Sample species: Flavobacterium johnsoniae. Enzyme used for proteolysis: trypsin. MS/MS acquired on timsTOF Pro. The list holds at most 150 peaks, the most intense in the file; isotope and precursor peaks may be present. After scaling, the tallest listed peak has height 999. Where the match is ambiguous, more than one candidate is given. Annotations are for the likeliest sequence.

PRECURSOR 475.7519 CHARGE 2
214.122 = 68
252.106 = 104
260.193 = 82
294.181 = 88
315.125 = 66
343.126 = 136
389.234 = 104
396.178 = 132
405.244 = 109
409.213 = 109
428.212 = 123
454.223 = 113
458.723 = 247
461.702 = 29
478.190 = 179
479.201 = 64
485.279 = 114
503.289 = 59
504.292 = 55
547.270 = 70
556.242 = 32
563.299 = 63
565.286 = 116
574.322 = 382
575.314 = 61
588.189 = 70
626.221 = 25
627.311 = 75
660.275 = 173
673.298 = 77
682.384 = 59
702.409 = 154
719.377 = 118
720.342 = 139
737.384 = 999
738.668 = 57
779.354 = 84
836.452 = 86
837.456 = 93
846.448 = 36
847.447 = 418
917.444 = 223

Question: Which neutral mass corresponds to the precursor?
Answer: That works out to 949.489 Da: (m/z − 1.00728) × 2.

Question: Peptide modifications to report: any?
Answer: The answer is no.

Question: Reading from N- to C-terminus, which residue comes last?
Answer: K = lysine.

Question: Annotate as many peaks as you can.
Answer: 214.122 [b2], 260.193 [y2], 389.234 [y3], 428.212 [int. ANEL], 478.190 [int. YANE], 485.279 [y4-H2O], 503.289 [y4], 574.322 [y5], 673.298 [b6-H2O], 719.377 [y6-H2O], 737.384 [y6], 836.452 [y7]

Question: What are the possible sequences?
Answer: NVYANELK
Certainty: 99%
Next best: none